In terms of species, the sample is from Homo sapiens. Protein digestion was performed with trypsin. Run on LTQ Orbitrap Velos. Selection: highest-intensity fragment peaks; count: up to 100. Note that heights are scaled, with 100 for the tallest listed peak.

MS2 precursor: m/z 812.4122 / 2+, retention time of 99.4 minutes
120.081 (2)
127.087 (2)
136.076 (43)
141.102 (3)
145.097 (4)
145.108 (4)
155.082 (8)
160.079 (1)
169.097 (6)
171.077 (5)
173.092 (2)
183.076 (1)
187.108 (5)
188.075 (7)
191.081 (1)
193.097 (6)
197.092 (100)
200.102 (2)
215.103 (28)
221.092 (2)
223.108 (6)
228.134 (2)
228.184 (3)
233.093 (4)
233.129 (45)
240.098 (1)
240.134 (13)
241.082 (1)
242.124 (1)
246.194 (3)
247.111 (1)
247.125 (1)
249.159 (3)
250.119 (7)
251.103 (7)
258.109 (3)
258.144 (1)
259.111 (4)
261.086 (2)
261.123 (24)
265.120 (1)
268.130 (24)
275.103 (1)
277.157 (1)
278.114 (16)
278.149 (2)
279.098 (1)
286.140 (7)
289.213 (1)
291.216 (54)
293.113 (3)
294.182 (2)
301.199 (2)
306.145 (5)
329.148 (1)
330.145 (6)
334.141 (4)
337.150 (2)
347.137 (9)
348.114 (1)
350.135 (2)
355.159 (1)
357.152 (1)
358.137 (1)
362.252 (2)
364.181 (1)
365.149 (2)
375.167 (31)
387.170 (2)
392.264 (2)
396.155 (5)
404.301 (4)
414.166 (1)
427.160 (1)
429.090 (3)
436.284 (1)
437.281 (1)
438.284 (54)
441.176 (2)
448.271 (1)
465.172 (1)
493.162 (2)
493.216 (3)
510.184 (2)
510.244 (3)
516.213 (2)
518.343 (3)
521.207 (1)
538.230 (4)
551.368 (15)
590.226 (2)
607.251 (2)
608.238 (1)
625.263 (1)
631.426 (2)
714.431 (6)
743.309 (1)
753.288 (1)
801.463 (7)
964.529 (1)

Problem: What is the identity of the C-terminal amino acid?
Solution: Lysine [K].

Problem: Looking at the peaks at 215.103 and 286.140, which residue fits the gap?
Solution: Observed 71.037, residue mass 71.037, matched to alanine (A).

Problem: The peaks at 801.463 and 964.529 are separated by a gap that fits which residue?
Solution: A difference of 163.066 is observed; it matches tyrosine (Y), residue mass 163.063.

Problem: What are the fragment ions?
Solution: 291.216 (y_1 +K[iTRAQ4plex]), 438.284 (y_2 +F), 551.368 (y_3 +I), 714.431 (y_4 +Y), 801.463 (y_5 +S), 964.529 (y_6 +Y), 215.103 (b_2 +[Acetyl]-AT), 286.140 (b_3 +A), 197.092 (b_2-18), 268.130 (b_3-18), 187.108 (a_2), 258.144 (a_3), 141.102 (AP-28 internal), 145.097 (TA-28 internal), 155.082 (TA-18 internal), 169.097 (AP internal), 173.092 (TA internal), 223.108 (YS-28 internal), 233.093 (YS-18 internal), 233.129 (PY-28 internal), 249.159 (YI-28 internal), 250.119 (YN-28 internal), 251.103 (YS internal), 261.123 (PY internal), 277.157 (YI internal), 278.114 (YN internal), 375.167 (PYN internal), 396.155 (YSY-18 internal), 414.166 (YSY internal), 441.176 (YNY internal), 538.230 (PYNY internal), 625.263 (PYNYS internal), 120.081 (Imm-F), 136.076 (Imm-Y), 145.108 (whole tag)

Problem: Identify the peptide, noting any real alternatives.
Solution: {"[Acetyl]-ATAPYNYSYIFK[iTRAQ4plex]": "99%"}

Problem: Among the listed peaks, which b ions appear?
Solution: b2 and b3.

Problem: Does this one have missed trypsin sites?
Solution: None were missed.

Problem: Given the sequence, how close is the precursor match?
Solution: The deviation from the calculated m/z of 812.4124 is -0.2 ppm.